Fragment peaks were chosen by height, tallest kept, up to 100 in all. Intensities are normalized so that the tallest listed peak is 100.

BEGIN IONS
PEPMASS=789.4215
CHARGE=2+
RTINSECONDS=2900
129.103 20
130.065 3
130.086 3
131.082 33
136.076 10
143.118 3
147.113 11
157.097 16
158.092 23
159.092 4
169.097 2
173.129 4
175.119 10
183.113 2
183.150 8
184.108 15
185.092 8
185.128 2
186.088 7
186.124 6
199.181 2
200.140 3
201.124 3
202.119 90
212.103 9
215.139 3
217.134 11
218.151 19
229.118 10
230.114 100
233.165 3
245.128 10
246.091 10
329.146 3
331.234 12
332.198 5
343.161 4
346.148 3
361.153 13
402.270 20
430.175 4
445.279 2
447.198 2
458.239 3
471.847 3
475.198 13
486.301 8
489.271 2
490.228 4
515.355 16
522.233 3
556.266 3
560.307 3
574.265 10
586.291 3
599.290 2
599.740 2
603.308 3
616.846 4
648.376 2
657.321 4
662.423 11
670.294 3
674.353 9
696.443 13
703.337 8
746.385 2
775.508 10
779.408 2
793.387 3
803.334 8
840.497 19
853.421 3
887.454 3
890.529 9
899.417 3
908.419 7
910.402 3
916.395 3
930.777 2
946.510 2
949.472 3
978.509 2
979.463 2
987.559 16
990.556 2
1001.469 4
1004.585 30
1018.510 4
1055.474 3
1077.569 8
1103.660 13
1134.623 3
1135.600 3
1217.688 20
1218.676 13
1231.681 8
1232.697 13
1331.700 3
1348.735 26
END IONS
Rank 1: [+57.0215]-TAMNVNDLFLAIAK - moderate
Measured neutral mass: 1576.828 Da
Fragment annotation:
- y1-H2O, 129.103
- y1-NH3, 130.086
- a1, 131.082
- y1, 147.113
- internal-LA, 185.128
- y2-H2O, 200.140
- y2-NH3, 201.124
- a2, 202.119
- b2-H2O, 212.103
- y2, 218.151
- internal-DL, 229.118
- b2, 230.114
- internal-MN, 246.091
- internal-VND, 329.146
- y3, 331.234
- internal-FLA, 332.198
- internal-NDL, 343.161
- b3, 361.153
- y4, 402.270
- internal-LFLA, 445.279
- b4, 475.198
- internal-DLFL, 489.271
- internal-NDLF, 490.228
- y5, 515.355
- b5, 574.265
- y6, 662.423
- b6-H2O, 670.294
- y7, 775.508
- b7, 803.334
- y8, 890.529
- y9-NH3, 987.559
- y9, 1004.585
- y11, 1217.688
- y12-NH3, 1331.700
- y12, 1348.735

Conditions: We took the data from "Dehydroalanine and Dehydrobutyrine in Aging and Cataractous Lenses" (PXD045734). The sample analysed here came from Homo sapiens. Protein digestion was performed with trypsin. For these measurements the instrument was Q Exactive and fragmentation was done by HCD.